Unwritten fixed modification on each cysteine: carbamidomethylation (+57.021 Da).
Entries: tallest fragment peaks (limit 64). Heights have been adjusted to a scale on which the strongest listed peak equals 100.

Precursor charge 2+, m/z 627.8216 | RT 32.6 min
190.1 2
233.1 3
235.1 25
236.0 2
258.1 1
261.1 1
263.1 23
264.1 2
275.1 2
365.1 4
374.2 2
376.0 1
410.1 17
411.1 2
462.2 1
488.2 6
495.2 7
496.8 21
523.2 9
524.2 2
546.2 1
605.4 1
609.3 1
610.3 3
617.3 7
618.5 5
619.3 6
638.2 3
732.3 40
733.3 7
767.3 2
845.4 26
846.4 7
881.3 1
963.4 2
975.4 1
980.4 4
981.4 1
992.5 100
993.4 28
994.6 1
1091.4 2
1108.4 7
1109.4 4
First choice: YVFIDENVQK
Match probability: 99%
Mods: none
Calculated monoisotopic mass: 1253.6292 Da
Precursor mass error: -0.4 ppm
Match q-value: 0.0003
Measured neutral mass: 1253.629 Da
Peaks accounted for: 992.5: y8; 732.3: y6; 993.4: y8 isotope; 845.4: y7; 235.1: a2; 263.1: b2; 496.8: y8(2+); 410.1: b3; 523.2: b4; 495.2: a4; 733.3: y6 isotope; 1108.4: b9; 617.3: y5; 846.4: y7 isotope; 488.2: y4; 980.4: b8; 1109.4: b9 isotope; 610.3: a5; 638.2: b5; 767.3: b6; 411.1: b3 isotope; 275.1: y2; 524.2: b4 isotope; 981.4: b8 isotope

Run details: The sample: run type: standard; material: synthetic tryptic peptide pool. MS2 spectra: CID, acquired on Orbitrap Fusion ETD. Low-resolution MS/MS; allow 0.5 m/z on fragment masses. Origin: chemical peptide synthesis.